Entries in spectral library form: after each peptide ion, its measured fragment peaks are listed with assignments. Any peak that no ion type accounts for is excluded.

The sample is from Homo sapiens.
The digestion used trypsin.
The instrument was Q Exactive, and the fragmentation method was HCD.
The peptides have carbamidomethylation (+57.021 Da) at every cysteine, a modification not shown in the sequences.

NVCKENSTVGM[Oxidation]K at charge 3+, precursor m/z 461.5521
129.102 : 100 <y1-H2O>
186.124 : 83 <a2>
351.170 : 37 <y3>
450.238 : 29 <y4>
147.113 : 27 <y1>
585.267 : 27 <y10++>
553.268 : 25 <y10-CH4SO++>
386.239 : 18 <y4-CH4SO>
817.404 : 18 <y8-CH4SO>
287.171 : 17 <y3-CH4SO>
130.086 : 16 <y1-NH3>
881.403 : 14 <y8>
133.043 : 14 <imm. C(cam)>
551.287 : 12 <y5>
688.359 : 10 <y7-CH4SO>
752.357 : 10 <y7>
214.119 : 9 <b2>
505.252 : 9 <y9++>
487.286 : 9 <y5-CH4SO>
638.317 : 9 <y6>
576.756 : 9 <y10-NH3++>
Est. probability: 0.99